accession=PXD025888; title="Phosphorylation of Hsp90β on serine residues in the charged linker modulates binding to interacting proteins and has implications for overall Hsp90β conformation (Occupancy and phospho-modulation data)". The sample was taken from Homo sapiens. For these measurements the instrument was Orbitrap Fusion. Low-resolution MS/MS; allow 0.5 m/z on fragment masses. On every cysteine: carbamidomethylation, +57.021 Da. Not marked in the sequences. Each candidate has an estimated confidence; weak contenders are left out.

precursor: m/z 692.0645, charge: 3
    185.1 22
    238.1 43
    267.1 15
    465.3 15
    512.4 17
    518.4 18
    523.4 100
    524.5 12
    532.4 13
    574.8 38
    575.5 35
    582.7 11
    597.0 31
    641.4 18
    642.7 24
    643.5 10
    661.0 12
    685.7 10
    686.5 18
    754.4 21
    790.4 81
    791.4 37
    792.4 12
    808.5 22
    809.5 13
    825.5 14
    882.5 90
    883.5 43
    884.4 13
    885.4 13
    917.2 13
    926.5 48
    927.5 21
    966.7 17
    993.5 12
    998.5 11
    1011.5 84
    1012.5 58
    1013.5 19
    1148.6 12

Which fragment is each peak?
185.1 is y1, 512.4 is y4, 641.4 is y5, 754.4 is y6, 825.5 is y7, 882.5 is y8, 1011.5 is y9, 1148.6 is y10, 574.8 is y10++, 642.7 is y11++, 917.2 is y16++, 966.7 is y17++, 465.3 is b5, 790.4 is b8, 926.5 is b9, 532.4 is b10++, 597.0 is b11++, 661.0 is b13++, 808.5 is y7-NH3, 523.4 is b10-H2O++, 791.4 is b8 13C, 809.5 is y7-NH3 13C, 883.5 is y8 13C, 927.5 is b9 13C, 1012.5 is y9 13C

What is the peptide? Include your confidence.
AAVGR(+10.01)PLDK(+8.01)HEGALETLLR(+10.01) (99%)

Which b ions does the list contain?
b5, b8, b9, b10, b11 and b13.

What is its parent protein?
Programmed cell death 6-interacting protein (PDCD6IP, Q8WUM4), residues 52 to 70.